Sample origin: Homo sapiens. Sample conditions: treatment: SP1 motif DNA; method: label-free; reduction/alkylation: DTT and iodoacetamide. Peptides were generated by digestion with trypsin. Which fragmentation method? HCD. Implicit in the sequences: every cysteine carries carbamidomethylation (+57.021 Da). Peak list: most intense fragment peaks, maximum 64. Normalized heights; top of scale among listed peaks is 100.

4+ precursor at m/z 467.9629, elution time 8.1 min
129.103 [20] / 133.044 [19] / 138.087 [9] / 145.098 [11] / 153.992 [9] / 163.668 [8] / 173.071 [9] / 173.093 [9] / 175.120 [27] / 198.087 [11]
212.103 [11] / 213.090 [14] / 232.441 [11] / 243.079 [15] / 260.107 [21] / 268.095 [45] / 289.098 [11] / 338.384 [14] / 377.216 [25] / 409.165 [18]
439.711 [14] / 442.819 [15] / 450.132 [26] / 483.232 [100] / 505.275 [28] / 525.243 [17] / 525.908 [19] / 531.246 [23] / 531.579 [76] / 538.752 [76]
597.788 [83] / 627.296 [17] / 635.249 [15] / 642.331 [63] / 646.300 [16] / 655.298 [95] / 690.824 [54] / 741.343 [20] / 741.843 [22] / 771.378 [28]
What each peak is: immonium C(cam) = 133.04; int TA-CO = 145.10; int TA = 173.09; y1 = 175.12; b2 = 260.11; int CQ = 289.10; y3 = 377.22; y8++ = 483.23; y4 = 505.28; y9-NH3++ = 538.75; y10++ = 597.79; y5 = 642.33; y11-H2O++ = 646.30; y11++ = 655.30; y12++ = 690.82; y13++ = 741.34; y13++ 13C = 741.84; y6 = 771.38
Peptide: VCQTADTQGHEHQTTR, 0.99
PTMs: only the fixed ones
Elemental formula: C73H117N27O29S
Mass error: -0.3 ppm
Intensity explained: 63%
Bonds covered: 11 of 15
From protein: Zinc finger protein Rlf (RLF, Q13129)
Neutral mass: 1867.822 Da